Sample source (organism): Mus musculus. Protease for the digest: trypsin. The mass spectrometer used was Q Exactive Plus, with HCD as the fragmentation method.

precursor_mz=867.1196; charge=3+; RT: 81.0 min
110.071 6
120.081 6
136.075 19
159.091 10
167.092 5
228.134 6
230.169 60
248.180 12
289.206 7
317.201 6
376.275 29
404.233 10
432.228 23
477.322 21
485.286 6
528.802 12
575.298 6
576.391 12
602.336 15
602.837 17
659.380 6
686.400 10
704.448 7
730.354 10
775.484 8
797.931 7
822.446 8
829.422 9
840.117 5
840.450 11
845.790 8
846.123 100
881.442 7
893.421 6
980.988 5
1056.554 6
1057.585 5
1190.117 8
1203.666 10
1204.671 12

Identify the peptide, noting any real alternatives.
[TMT6plex]-SDM[Oxidation]NTVLNYIFSH[Carbamidomethyl]AQVTK[TMT6plex] (0.90)

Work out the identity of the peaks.
Imm-H 110.071 | Imm-F 120.081 | Imm-Y 136.075 | intact tag 230.169 | a1 289.206 | b1 317.201 | y1 376.275 | a2 404.233 | b2 432.228 | y2 477.322 | y6++ 485.286 | y7++ 528.802 | y3 576.391 | y8++ 602.336 | y8++ iso1 602.837 | y4 704.448 | b5-CH4SO 730.354 | y5 775.484 | b6-CH4SO 829.422 | precursor-CH4SO+++ 845.790 | b6 893.421 | b8-CH4SO 1056.554 | y8 1203.666 | y8 iso1 1204.671

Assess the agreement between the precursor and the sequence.
Calc. m/z 867.1245, error -5.7 ppm.

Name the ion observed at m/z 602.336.
The peak at m/z 602.336 comes from y8++, that is, the last 8 residues (FSHAQVTK), charge 2+.